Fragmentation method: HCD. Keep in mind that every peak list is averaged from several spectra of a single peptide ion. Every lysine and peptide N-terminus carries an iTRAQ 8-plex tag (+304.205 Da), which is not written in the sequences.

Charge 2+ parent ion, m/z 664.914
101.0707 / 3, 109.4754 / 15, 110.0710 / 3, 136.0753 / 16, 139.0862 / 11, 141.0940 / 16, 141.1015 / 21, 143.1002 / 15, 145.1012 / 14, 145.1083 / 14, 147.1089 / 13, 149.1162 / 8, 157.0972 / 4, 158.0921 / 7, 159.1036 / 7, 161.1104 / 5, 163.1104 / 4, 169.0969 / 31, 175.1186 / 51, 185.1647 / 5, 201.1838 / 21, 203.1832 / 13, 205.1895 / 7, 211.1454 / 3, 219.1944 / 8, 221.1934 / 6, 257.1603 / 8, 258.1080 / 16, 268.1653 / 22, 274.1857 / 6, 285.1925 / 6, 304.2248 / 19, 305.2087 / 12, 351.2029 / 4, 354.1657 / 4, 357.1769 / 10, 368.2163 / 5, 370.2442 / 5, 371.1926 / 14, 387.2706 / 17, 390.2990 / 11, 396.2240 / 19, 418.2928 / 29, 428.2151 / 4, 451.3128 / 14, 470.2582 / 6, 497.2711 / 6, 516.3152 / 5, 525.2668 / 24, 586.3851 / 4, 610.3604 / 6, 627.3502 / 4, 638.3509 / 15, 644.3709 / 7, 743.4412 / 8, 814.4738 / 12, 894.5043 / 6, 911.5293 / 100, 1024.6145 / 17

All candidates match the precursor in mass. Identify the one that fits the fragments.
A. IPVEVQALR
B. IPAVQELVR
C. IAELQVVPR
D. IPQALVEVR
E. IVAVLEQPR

B = IPAVQELVR. Matched b and y fragment ions: 6 for A, 10 for B, 3 for C, 5 for D and 3 for E.

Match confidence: confident
Assigned peaks:
m/z 101.0707: imm Q
m/z 158.0921: y1-NH3
m/z 175.1186: y1
m/z 257.1603: y2-NH3
m/z 268.1653: internal-PAV
m/z 274.1857: y2
m/z 305.2087: cleaved tag
m/z 357.1769: internal-VQE
m/z 370.2442: y3-NH3
m/z 371.1926: internal-QEL
m/z 387.2706: y3
m/z 390.2990: a1
m/z 396.2240: internal-PAVQ
m/z 418.2928: b1
m/z 428.2151: internal-AVQE
m/z 470.2582: internal-VQEL
m/z 516.3152: y4
m/z 525.2668: internal-PAVQE
m/z 586.3851: b3
m/z 627.3502: y5-NH3
m/z 638.3509: internal-PAVQEL
m/z 644.3709: y5
m/z 743.4412: y6
m/z 814.4738: y7
m/z 894.5043: y8-NH3
m/z 911.5293: y8